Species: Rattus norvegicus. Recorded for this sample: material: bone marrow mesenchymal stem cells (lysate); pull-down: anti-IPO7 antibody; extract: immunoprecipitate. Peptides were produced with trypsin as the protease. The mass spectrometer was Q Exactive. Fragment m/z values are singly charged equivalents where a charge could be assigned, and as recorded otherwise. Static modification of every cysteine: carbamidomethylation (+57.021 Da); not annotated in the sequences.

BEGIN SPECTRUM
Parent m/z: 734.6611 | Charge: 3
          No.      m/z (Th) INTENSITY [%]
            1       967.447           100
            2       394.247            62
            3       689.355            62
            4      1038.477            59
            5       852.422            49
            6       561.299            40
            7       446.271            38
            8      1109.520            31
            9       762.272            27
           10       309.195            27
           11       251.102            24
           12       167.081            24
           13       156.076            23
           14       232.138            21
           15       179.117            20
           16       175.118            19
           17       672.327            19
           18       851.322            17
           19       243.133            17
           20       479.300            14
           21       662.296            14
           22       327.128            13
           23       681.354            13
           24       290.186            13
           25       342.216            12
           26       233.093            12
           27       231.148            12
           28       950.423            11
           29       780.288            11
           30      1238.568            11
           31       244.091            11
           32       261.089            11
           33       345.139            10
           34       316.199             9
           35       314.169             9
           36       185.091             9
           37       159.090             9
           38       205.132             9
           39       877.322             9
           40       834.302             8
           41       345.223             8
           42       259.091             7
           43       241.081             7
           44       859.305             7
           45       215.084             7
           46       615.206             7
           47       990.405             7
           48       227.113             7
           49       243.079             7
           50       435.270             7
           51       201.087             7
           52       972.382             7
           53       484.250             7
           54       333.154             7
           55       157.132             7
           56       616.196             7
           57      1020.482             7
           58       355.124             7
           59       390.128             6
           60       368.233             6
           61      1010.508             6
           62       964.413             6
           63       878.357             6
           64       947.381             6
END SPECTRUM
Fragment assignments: {"y1+ +R": 175.118, "y2+ +G": 232.138, "y3+ +I": 345.223, "y4+ +T": 446.271, "y5+ +D": 561.299, "y6+ +Q": 689.355, "y7+ +Y": 852.422, "y8+ +N(deam)": 967.447, "y9+ +A": 1038.477, "y10+ +A": 1109.520, "y11+ +E": 1238.568, "b2+ +EM": 261.089, "b3+ +E": 390.128, "b6+ +ENF": 780.288, "b7+ +A": 851.322, "b8+ +L": 964.413, "y6-NH3+": 672.327, "y8-NH3+": 950.423, "y9-H2O+": 1020.482, "b2-H2O+": 243.079, "b5-H2O+": 615.206, "b5-NH3+": 616.196, "b6-H2O+": 762.272, "b7-NH3+": 834.302, "b8-NH3+": 947.381, "a2+": 233.093, "int. EA": 201.087, "int. EE-H2O": 241.081, "int. LE": 243.133, "int. EN": 244.091, "int. EE": 259.091, "int. ALE": 314.169, "int. QDT-H2O": 327.128, "int. NFA": 333.154, "int. QDT": 345.139}
Peptide: EMEENFALEAAN(deam)YQDTIGR - almost certain
Modified residues: deamidation on N12
Matched intensity: 64%
Bonds covered: 15 of 18
Protein: Vimentin (Vim, P31000)
Location: 346-364
Organism: Rattus norvegicus
Observed mass: 2200.961 Da